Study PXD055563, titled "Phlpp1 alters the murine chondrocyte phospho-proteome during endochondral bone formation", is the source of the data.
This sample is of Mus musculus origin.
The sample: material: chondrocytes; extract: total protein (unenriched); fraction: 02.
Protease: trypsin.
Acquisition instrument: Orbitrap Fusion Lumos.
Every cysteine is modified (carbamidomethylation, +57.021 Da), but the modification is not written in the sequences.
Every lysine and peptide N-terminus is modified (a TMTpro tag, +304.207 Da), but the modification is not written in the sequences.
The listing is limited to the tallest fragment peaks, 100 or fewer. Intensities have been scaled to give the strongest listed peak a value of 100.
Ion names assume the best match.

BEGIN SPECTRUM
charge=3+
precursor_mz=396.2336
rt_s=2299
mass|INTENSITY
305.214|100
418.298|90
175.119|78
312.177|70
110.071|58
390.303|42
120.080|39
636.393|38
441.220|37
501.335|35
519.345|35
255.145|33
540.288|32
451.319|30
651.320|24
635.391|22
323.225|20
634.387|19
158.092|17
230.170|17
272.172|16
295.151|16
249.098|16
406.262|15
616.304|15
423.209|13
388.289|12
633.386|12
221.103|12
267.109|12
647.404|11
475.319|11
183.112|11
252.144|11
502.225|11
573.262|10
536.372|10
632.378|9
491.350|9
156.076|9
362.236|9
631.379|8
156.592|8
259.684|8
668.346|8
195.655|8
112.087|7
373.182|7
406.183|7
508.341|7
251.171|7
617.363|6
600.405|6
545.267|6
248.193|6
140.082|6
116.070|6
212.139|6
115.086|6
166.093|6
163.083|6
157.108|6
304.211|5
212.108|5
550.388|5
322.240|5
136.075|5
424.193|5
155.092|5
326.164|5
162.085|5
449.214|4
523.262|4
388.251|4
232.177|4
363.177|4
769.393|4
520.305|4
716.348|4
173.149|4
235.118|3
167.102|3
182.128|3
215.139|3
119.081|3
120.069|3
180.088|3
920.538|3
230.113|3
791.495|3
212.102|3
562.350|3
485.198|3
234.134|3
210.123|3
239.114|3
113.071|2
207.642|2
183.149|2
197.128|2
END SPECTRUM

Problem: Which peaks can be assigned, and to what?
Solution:
y(1) 175.12
y(2) 312.18
y(2)++ 156.59
y(3) 441.22
y(4) 540.29
y(5) 668.35
y(6) 769.39
b(1) 418.30
b(2) 519.35
b(3) 647.40
y(1)-H2O 157.11
y(1)-NH3 158.09
y(2)-NH3 295.15
y(3)-H2O 423.21
y(3)-NH3 424.19
y(3)-H2O++ 212.11
y(4)-NH3 523.26
y(5)-NH3 651.32
y(5)-NH3++ 326.16
b(2)-H2O 501.34
a(1) 390.30
a(2) 491.35
int. TQ-H2O 212.10
int. TQ 230.11
int. EH-CO 239.11
int. EH-H2O 249.10
int. EH 267.11
immonium H 110.07
immonium R-NH3 112.09
cleaved tag 305.21

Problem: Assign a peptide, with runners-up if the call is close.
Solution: LTQVEHR (0.99)

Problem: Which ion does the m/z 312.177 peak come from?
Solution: m/z: 312.177 | Ion: y(2) | Description: the last 2 residues (HR), charge 1+

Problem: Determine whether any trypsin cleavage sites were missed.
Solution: None present.

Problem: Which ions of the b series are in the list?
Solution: b1, b2 and b3.